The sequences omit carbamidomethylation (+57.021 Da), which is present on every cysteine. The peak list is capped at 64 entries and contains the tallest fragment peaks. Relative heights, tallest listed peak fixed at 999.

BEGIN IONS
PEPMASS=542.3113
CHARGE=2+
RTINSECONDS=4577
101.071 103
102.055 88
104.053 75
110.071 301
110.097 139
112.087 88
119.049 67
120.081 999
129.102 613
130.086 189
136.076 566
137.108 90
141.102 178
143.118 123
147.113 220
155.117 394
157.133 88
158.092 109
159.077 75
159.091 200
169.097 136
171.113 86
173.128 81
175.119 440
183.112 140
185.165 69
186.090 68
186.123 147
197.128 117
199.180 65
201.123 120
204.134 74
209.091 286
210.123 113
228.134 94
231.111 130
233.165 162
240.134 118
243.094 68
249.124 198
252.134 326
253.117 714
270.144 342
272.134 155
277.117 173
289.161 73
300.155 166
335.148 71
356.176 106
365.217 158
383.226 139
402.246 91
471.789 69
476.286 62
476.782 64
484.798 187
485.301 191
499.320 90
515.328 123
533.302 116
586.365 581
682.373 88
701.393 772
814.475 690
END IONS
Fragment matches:
  112.087 imm(R-17)
  158.092 y1-17
  175.119 y1
  252.134 b2-18
  253.117 b2-17
  270.144 b2
  272.134 y2-17
  289.161 y2
  300.155 LDA internal
  365.217 b3-18
  383.226 b3
  402.246 y3
  471.789 y8^2
  515.328 y4
  533.302 p-18^2
  586.365 y5
  682.373 b6
  701.393 y6
  814.475 y7
First choice: [Delta:H(2)C(2)]-DKLDALINR [85%]
Calculated monoisotopic mass: 1082.6084 Da
Precursor mass error: -0.3 ppm
Share of listed intensity explained: 40%
Backbone bonds with an ion: 8 of 8
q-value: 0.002
Source protein: Malate dehydrogenase (DASC09_047050, A0AAV5QS28)
Residues: 214-222
Observed mass: 1082.608 Da
Stretches of unproven order: none

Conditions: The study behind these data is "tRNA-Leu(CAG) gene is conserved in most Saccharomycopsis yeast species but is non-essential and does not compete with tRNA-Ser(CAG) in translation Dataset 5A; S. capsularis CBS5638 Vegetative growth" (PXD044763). This one is from Saccharomycopsis capsularis. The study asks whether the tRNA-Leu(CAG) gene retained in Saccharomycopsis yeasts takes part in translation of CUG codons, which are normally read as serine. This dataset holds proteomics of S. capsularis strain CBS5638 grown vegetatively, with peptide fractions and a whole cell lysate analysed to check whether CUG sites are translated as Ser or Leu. Sample conditions: strain: CBS5638; material: cells; time: 3 days (vegetative growth); medium: YPD agar. Digestion was done with trypsin. The instrument in this experiment was Q Exactive; ions were fragmented by HCD.